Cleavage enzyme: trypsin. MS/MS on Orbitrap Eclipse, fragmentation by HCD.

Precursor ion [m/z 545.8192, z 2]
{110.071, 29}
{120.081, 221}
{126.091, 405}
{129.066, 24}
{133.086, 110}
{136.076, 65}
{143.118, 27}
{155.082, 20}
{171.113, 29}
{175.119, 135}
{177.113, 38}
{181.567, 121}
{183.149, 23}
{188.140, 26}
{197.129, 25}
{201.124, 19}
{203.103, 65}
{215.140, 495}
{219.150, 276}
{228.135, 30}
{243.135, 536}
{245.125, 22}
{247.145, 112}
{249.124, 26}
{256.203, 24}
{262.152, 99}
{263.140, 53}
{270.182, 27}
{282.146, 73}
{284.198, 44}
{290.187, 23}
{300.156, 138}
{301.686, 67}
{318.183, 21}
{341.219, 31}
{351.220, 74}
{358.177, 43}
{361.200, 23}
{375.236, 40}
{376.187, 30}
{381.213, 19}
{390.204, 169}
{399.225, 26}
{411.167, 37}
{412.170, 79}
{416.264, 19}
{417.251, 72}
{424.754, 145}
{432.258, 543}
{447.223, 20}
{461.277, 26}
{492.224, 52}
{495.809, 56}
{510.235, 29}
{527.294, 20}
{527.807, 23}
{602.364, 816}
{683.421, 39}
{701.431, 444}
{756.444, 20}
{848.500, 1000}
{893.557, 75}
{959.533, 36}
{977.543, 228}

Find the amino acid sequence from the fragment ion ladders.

The precursor's neutral mass is 1089.624 Da, given m/z 545.8192 and charge 2+.

y series, reading in from the C-terminus, initial value water plus a proton (19.018):
y1 175.119: +156.101 = R
y2 262.152: +87.033 = S
y3 375.236: +113.084 = L/I
y4 432.258: +57.022 = G
y? 602.364: +170.106 = perhaps A + V, or G + L/I (order unknown)
y? 701.431: +99.067 = V
y? 848.500: +147.069 = F
y? 977.543: +129.043 = E
Mass difference, last y ion to MH+: 113.09 = L/I

Stepping through the b ions from the N-terminus, beginning from a proton (1.007):
b2 243.135: +242.128 = perhaps E + L/I, or K + N (order unknown)
b3 390.204: +147.069 = F

The steps fix LEFV(170.106 Da)GLSR, where a mass stands for residues that they leave open. L = Leu or Ile.

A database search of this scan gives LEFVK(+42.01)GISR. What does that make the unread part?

The gap of 170.106 is K(+42.01), calculated 170.106.
Total: 1089.618 Da calculated, 1089.624 Da from the precursor.

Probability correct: 99%
Peak labels:
848.500 y7
602.364 y5
432.258 y4
243.135 b2
215.140 a2
701.431 y6
126.091 imm. K(ac)-NH3
219.150 int FV-CO
977.543 y8
120.081 imm. F
390.204 b3
424.754 y7^2+
175.119 y1
247.145 int FV
262.152 y2
351.220 y6^2+
417.251 int FVK(+42.01)
301.686 y5^2+
358.177 int EFV-H2O
375.236 y3
683.421 y6-H2O
959.533 y8-H2O
341.219 int K(+42.01)GI
228.135 int K(+42.01)G
376.187 int EFV
171.113 int GI
270.182 int VK(+42.01)
143.118 imm. K(ac)
245.125 y2-NH3
201.124 int IS